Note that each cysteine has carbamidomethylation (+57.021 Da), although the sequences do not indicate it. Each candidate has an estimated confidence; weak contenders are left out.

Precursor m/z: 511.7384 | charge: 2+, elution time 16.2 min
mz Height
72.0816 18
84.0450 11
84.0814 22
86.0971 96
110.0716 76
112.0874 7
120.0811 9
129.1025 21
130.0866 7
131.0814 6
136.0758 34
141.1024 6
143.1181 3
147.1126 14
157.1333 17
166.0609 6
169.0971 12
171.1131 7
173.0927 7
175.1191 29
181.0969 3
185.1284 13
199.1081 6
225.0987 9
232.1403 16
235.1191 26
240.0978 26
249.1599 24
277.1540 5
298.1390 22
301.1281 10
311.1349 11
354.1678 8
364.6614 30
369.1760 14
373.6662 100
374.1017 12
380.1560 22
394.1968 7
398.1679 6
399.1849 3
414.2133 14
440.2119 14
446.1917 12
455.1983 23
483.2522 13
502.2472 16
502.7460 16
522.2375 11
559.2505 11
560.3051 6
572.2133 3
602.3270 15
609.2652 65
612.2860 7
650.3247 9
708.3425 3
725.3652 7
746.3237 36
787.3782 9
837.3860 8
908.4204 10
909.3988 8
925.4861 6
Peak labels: y1 175.1191; y4 522.2375; y5 609.2652; y6 746.3237; y6 2+ 373.6662; y7 2+ 455.1983; b2 277.1540; b3 414.2133; y6-H2O 2+ 364.6614; y7-H2O 2+ 446.1917; a2 249.1599; internal HS 225.0987; internal YH 301.1281; Imm-L/I 86.0971; Imm-H 110.0716; Imm-R-NH3 112.0874; Imm-Y 136.0758
Peptide candidates:
  IYHSMTDR	98%
Mods: none | Elemental formula: C43H67N13O14S | Share of listed intensity explained: 53% | Backbone bonds with an ion: 5 of 7 | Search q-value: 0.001

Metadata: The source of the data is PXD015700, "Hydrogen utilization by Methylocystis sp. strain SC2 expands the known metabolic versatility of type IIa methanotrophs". This sample is of Methylocystis hydrogenophila origin. Recorded for this sample: strain: SC2; material: cells. Enzyme used for proteolysis: trypsin. Acquired on Q Exactive.